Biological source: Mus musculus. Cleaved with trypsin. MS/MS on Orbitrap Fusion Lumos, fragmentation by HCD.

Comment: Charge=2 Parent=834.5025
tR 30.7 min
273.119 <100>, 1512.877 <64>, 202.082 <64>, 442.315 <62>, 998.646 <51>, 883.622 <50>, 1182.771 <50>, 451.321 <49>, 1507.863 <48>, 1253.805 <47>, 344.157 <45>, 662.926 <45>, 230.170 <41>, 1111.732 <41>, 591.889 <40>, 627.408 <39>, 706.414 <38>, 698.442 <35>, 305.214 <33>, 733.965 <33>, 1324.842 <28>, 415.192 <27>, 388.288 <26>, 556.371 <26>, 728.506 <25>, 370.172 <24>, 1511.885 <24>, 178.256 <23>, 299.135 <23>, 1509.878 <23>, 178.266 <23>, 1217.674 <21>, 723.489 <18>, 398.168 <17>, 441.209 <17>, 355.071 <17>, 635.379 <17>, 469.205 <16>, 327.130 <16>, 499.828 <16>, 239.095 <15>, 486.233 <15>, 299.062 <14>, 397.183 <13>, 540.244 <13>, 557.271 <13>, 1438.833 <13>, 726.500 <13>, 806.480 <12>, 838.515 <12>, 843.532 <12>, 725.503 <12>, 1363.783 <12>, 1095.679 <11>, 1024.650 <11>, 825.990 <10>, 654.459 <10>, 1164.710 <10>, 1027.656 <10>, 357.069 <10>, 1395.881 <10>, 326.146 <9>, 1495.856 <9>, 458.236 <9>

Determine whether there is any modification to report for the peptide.
Yes, it bears a TMTpro tag on K10 and a TMTpro tag on K11.

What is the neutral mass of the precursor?
1666.990 Da, found by subtracting 1.00728 from the m/z and multiplying the difference by 2.

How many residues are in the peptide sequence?
Number of residues: 11.

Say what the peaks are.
[(202.082, "b2"), (273.119, "b3"), (305.214, "cleaved tag"), (326.146, "b4-H2O"), (327.130, "b4-NH3"), (344.157, "b4"), (397.183, "b5-H2O"), (398.168, "b5-NH3"), (415.192, "b5"), (451.321, "y1"), (458.236, "a6"), (469.205, "b6-NH3"), (486.233, "b6"), (540.244, "b7-NH3"), (557.271, "b7"), (591.889, "y5++"), (627.408, "y6++"), (662.926, "y7++"), (698.442, "y8++"), (733.965, "y9++"), (825.990, "prec-NH3++"), (883.622, "y2"), (998.646, "y3"), (1111.732, "y4"), (1182.771, "y5"), (1217.674, "b10"), (1253.805, "y6"), (1324.842, "y7"), (1395.881, "y8")]

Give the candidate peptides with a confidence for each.
SNAAAAALDK[+304.2071]K[+304.2071] - 0.99

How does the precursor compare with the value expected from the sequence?
The calculated value is m/z 834.5004, and the resulting error is +2.5 ppm.